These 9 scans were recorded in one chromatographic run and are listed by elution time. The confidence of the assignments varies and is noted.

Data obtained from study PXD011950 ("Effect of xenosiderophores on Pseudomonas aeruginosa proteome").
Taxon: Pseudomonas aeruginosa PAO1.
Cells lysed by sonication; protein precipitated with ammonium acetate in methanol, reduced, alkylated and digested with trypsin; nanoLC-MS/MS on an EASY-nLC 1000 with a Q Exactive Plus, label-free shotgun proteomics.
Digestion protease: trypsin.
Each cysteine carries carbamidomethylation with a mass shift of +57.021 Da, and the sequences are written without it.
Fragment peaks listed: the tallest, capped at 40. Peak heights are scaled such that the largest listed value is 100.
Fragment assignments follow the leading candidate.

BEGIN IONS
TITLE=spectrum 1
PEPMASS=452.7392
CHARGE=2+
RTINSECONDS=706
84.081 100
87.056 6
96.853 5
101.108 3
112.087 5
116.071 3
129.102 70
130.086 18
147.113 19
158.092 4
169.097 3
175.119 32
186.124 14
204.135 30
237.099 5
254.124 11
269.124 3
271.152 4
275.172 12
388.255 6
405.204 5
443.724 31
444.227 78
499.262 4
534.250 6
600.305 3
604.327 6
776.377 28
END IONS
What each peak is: y1 +K (147.113), y2 +G (204.135), y3 +A (275.172), y4 +L (388.255), y6 +SE (604.327), y8 +GD (776.377), b2 +KG (186.124), y1-H2O (129.102), y1-NH3 (130.086), b2-NH3 (169.097), a1 (101.108), p-NH3++ (444.227), K-NH3 immonium (84.081)
Likeliest peptide: KGDSELAGK 99%
Modified residues: none
Monoisotopic mass: 903.4662 Da
Bonds covered: 7 of 8
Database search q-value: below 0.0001
Protein's organism: Pseudomonas aeruginosa
Measured neutral mass: 903.464 Da
Residues the ladder does not order: S4-E5

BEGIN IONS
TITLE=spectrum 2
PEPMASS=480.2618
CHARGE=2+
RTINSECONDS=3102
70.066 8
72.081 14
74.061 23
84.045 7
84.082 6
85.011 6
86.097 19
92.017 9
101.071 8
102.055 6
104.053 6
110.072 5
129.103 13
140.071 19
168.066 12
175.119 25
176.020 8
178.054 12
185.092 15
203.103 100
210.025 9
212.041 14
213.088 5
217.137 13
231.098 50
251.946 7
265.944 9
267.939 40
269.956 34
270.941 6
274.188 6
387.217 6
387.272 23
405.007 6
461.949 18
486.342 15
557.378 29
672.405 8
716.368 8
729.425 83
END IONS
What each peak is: y1 +R (175.119), y2 +V (274.188), y3 +L (387.272), y4 +V (486.342), y5 +A (557.378), y6 +D (672.405), y7 +G (729.425), b2 +TE (231.098), b2-H2O (213.088), a1 (74.061), a2 (203.103), V immonium (72.081), E-H2O immonium (84.045), L/I immonium (86.097), E immonium (102.055)
Likeliest peptide: TEGDAVLVR 99%
Modified residues: none
Monoisotopic mass: 958.5084 Da
Bonds covered: 7 of 8
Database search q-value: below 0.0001
Protein's organism: Pseudomonas aeruginosa
Measured neutral mass: 958.509 Da
Residues the ladder does not order: T1-E2

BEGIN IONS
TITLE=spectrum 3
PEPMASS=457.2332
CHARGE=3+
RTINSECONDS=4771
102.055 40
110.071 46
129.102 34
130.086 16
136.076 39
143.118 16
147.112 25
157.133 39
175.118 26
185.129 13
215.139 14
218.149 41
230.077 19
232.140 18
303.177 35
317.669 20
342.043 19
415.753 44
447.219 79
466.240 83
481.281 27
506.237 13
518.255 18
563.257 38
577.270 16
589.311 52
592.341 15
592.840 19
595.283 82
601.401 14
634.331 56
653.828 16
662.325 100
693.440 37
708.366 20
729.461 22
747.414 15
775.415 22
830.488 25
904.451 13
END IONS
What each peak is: y1 +R (175.118), y2 +G (232.140), y3 +A (303.177), y4 +Y (466.240), y5 +E (595.283), y6 +I (708.366), b4 (506.237), b5 +G (563.257), b6 +V (662.325), b7 +I (775.415), b8 +E (904.451), y5-H2O (577.270), a6 (634.331), a7 (747.414), E immonium (102.055), Y immonium (136.076)
Likeliest peptide: YRADGVIEYAGR 99%
Modified residues: none
Monoisotopic mass: 1368.6786 Da
Bonds covered: 8 of 11
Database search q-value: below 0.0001
Protein's organism: Pseudomonas aeruginosa
Measured neutral mass: 1368.678 Da
Residues the ladder does not order: Y1-D4

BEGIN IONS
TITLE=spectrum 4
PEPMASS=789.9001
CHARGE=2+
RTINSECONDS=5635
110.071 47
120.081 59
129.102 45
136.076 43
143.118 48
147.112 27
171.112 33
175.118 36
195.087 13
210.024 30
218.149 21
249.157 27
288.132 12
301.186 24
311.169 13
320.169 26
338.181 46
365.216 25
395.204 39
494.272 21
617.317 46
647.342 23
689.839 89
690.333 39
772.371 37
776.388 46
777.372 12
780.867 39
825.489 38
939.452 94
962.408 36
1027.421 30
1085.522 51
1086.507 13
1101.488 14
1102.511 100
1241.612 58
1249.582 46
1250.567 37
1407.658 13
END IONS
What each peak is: y1 +K (147.112), y2 +A (218.149), y3 +F (365.216), y9 (1085.522), y11 +GV (1241.612), y12++ +H (689.839), b3 +SLH (338.181), b4 +G (395.204), b5 +V (494.272), b7 +YD (772.371), b10 +SQN (1101.488), y1-H2O (129.102), b3-H2O (320.169), internal HG (195.087), H immonium (110.071), F immonium (120.081), Y immonium (136.076)
Likeliest peptide: SLHGVYDSQNIFAK 99%
Modified residues: none
Monoisotopic mass: 1577.7838 Da
Bonds covered: 9 of 13
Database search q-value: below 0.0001
Protein's organism: Pseudomonas aeruginosa
Measured neutral mass: 1577.786 Da
Residues the ladder does not order: S1-L2, Y6-D7, S8-N10
Likely co-fragmented peptide: GIGTFYYETNSVAR (2+, m/z 789.38): b2 (171.112), y1 (175.118), y6 (647.342), y7 (776.388), y8 (939.452), y9 (1102.511), y10 (1249.582)

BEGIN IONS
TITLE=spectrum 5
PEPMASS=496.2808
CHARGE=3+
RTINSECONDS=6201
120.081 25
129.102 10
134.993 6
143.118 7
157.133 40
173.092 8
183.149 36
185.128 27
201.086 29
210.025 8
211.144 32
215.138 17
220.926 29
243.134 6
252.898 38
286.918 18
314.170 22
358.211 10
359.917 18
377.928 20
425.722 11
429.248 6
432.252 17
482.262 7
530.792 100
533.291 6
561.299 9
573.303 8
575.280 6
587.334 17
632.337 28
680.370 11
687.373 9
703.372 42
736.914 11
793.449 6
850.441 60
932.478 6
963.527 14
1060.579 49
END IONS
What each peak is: y3 +ERK (432.252), y4 +E (561.299), y5 +A (632.337), y6 +A (703.372), y7 +F (850.441), y7++ (425.722), y8 +L (963.527), y8++ (482.262), y9 +P (1060.579), y9++ (530.792), y10++ +L (587.334), y12++ +AE (687.373), b2 +IA (185.128), b3 +E (314.170), y1-H2O (129.102), a2 (157.133), internal AE-CO (173.092), internal LP-CO (183.149), internal AE (201.086), internal LP (211.144), internal EL-CO (215.138), internal EL (243.134), internal PLF (358.211), internal PLFA (429.248), F immonium (120.081)
Likeliest peptide: IAELPLFAAEERK 99%
Modified residues: none
Monoisotopic mass: 1485.8191 Da
Bonds covered: 10 of 12
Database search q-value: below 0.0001
Protein's organism: Pseudomonas aeruginosa
Measured neutral mass: 1485.821 Da
Residues the ladder does not order: E11-K13

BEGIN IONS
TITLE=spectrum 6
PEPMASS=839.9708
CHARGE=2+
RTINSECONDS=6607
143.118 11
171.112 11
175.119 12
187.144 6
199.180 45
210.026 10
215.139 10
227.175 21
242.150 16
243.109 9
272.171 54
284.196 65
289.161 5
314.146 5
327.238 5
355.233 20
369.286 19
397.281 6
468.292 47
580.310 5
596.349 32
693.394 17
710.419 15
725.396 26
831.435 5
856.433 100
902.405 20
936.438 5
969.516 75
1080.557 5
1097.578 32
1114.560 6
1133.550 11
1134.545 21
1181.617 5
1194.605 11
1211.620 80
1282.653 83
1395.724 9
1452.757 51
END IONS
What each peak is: y1 +R (175.119), y2 +P (272.171), y4 +PV (468.292), y5 +Q (596.349), y6 +E (725.396), y7 +M (856.433), y8 +I (969.516), y9 +Q (1097.578), y10 +N (1211.620), y11 +A (1282.653), y13 +GL (1452.757), b2 +LI (227.175), b3 +G (284.196), b4 +L (397.281), b7 +ANQ (710.419), y9-NH3 (1080.557), b7-NH3 (693.394), a2 (199.180), a4 (369.286), internal IG-CO (143.118), internal IG (171.112), internal QI (242.150), internal NQ (243.109), internal ANQ (314.146), internal IGLA (355.233)
Likeliest peptide: LIGLANQIMEQPVPR 99%
Modified residues: none
Monoisotopic mass: 1677.9236 Da
Bonds covered: 12 of 14
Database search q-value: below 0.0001
Protein's organism: Pseudomonas aeruginosa
Measured neutral mass: 1677.927 Da
Residues the ladder does not order: P12-V13

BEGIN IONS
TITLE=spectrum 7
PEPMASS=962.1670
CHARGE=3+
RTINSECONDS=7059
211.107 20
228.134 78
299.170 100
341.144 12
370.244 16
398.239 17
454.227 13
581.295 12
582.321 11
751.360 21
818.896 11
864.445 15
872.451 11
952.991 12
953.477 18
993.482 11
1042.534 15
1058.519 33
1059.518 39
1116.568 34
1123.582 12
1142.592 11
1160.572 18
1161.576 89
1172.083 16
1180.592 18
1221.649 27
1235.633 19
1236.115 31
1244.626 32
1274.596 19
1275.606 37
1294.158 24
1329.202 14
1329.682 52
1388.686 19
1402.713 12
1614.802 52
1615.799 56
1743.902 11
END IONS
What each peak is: y6 (751.360), y7 +L (864.445), y8 +E (993.482), y10 +PA (1161.576), y10++ (581.295), y12 +QL (1402.713), y14 +PD (1614.802), y19++ (1042.534), b2 +VQ (228.134), b3 +A (299.170), b4 +V (398.239), b11 (1142.592), b2-NH3 (211.107), a4 (370.244), internal PDQ (341.144), internal PDQL (454.227), y14 M+1 (1615.799)
Likeliest peptide: VQAVQQFGGNIKPDQLPAELFEEQAK 90%
Modified residues: none
Monoisotopic mass: 2883.4767 Da
Bonds covered: 11 of 25
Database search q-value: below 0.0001
Protein's organism: Pseudomonas aeruginosa
Measured neutral mass: 2883.479 Da
Residues the ladder does not order: V1-Q2, Q5-F7, G8-I11, P13-D14, Q15-L16, P17-A18, F21-K26

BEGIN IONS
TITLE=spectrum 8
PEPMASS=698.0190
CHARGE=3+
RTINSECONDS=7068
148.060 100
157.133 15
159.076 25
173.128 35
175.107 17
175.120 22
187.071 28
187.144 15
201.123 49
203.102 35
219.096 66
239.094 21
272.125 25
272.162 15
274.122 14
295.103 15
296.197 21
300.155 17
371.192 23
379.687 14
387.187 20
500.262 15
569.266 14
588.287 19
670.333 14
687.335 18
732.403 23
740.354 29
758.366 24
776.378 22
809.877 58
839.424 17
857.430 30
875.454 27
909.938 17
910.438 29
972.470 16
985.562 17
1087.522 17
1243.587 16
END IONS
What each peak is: y1 +E (148.060), y2 +A (219.096), b2 +TT (203.102), b8 (776.378), b9 +V (875.454), b3-H2O (272.125), b4-H2O (371.192), b7-H2O (687.335), b8-H2O (758.366), b9-H2O (857.430), b11-NH3 (972.470), b14-H2O (1243.587), a2 (175.107), internal AS (159.076), internal SL-CO (173.128), internal AD (187.071), internal SL (201.123), internal TAV (272.162), internal LAD (300.155), internal SLAD (387.187)
Likeliest peptide: TTSVNTTAVGGNASLLSLADAE 60%
Measured neutral mass: 2091.035 Da

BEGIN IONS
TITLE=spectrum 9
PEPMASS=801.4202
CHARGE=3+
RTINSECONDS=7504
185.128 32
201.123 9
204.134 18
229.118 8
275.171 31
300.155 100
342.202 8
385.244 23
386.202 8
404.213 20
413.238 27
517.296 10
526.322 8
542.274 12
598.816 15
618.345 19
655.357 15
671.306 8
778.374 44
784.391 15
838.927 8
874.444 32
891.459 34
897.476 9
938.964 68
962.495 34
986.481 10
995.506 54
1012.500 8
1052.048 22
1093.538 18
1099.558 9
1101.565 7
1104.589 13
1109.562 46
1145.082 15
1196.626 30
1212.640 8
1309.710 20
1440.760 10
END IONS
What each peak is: y2 +GK (204.134), y3 +A (275.171), y4 +E (404.213), y5 +L (517.296), y6 +T (618.345), y7 +C (778.374), y8 +L (891.459), y9 +A (962.495), y10 +M (1093.538), y15++ (838.927), y16++ +A (874.444), y17++ +E (938.964), y18++ +L (995.506), y19++ +L (1052.048), y20++ +D (1109.562), y21++ +A (1145.082), b2 +LA (185.128), b3 +D (300.155), b4 +L (413.238), b5 +L (526.322), b11 (1196.626), b11++ (598.816), b12 +L (1309.710), b13 +M (1440.760), y4-H2O (386.202), a4 (385.244), internal DL-CO (201.123), internal DL (229.118), internal DLL (342.202)
Likeliest peptide: LADLLEAQRGELMALCTLEAGK 99%
Modified residues: only the fixed ones
Monoisotopic mass: 2401.2345 Da
Bonds covered: 17 of 21
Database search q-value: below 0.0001
Protein's organism: Pseudomonas aeruginosa
Measured neutral mass: 2401.239 Da
Residues the ladder does not order: Q8-E11, G21-K22